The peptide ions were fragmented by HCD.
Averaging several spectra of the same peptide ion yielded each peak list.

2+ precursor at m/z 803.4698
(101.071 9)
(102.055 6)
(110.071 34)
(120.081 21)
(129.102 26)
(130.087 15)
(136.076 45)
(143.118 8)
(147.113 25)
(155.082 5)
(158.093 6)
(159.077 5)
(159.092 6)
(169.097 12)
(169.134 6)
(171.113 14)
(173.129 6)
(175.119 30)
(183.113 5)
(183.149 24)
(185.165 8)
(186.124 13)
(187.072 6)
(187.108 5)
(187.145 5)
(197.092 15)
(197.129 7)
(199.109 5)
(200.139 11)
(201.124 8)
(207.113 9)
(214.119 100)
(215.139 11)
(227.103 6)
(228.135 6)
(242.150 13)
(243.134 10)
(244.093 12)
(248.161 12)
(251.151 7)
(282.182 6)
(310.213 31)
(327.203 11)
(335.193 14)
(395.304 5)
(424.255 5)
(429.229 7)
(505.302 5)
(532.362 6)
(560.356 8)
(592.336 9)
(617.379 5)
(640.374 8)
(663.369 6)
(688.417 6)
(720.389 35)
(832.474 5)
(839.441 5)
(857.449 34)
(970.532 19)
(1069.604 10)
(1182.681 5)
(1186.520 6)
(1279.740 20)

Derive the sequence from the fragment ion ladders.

The neutral mass is 1604.925 Da for the 2+ precursor at m/z 803.4698.

y series read C-terminus first; origin at water plus a proton (19.018):
y1 147.113: +128.095 = K
y2 248.161: +101.048 = T
y3 335.193: +87.032 = S
y5 505.302: +170.109 = a gap that fits A + V, or G + L/I (order open)
y6 592.336: +87.034 = S
y7 663.369: +71.033 = A
y8 720.389: +57.020 = G
y9 857.449: +137.060 = H
y10 970.532: +113.083 = L/I
y11 1069.604: +99.072 = V
y12 1182.681: +113.077 = L/I
y13 1279.740: +97.059 = P
Whole peptide (MH+) minus the last y ion: 326.19 = a gap of unknown composition

b fragments, read from the N-terminus, starting with one proton (1.007):
b2 214.119: +213.112 = a gap that fits G + R, or N + V (order open)
b3 327.203: +113.084 = L/I
b4 424.255: +97.052 = P

What the steps support is [gap 213.112]LPLVLHGAS[gap 170.109]STK; they leave the rest open. L stands for leucine or isoleucine, which have the same mass.

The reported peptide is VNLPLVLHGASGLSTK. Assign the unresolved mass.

213.112 Da is VN, whose residues add up to 213.111.
170.109 Da is GL, whose residues add up to 170.106.
The peptide's calculated mass is 1604.925 Da.

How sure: firm, 99%
Matched peaks:
* 214.119 = b2
* 720.389 = y8
* 857.449 = y9
* 110.071 = imm. H
* 310.213 = internal-PLV
* 129.102 = y1-H2O
* 147.113 = y1
* 1279.740 = y13
* 970.532 = y10
* 197.092 = b2-NH3
* 130.087 = y1-NH3
* 335.193 = y3
* 171.113 = internal-GL
* 186.124 = a2
* 248.161 = y2
* 327.203 = b3
* 200.139 = internal-NL-CO
* 1069.604 = y11
* 592.336 = y6
* 640.374 = y13(2+)
* 201.124 = internal-LS
* 143.118 = internal-GL-CO
* 560.356 = internal-PLVLH
* 251.151 = internal-LH
* 429.229 = y9(2+)
* 663.369 = y7
* 173.129 = internal-LS-CO
* 228.135 = internal-NL
* 1182.681 = y12
* 159.077 = internal-AS
* 424.255 = b4
* 617.379 = internal-PLVLHG
* 505.302 = y5
* 183.113 = internal-LS-H2O
* 839.441 = y9-H2O